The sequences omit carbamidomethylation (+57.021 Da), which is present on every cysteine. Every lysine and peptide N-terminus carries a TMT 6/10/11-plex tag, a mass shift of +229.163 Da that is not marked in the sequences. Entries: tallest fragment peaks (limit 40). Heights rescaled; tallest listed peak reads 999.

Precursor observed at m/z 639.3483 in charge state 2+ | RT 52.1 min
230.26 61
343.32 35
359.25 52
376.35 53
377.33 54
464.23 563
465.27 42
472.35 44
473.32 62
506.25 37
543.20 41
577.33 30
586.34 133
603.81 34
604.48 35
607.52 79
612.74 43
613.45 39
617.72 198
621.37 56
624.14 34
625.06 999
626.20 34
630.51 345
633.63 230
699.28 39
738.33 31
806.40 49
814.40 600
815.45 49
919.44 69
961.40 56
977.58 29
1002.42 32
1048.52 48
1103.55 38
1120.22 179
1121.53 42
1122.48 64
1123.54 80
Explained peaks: 377.33: y3, 464.23: y4, 806.40: y7, 919.44: y8, 472.35: b2, 586.34: b3, 699.28: b4, 814.40: b5, 1002.42: b7, 1103.55: b8, 630.51: p-H2O^2, 465.27: y4 13C, 815.45: b5 13C
Sequences that fit:
- EINIDSTTR (prob. 0.99)
Formula: C50[13C]4H93N14[15N]O20 | Calculated mass: 1276.6826 Da | Source protein: Regulator of G-protein signaling 13 (Rgs13, Q8K443) | Position in protein: 98-106 | Observed mass: 1276.682 Da | Stretches of unproven order: none

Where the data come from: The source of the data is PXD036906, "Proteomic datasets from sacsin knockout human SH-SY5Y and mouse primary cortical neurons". Species: Mus musculus. Proteins were digested with trypsin. Acquired with CID fragmentation. The fragment scans are low resolution (about ±0.5 m/z).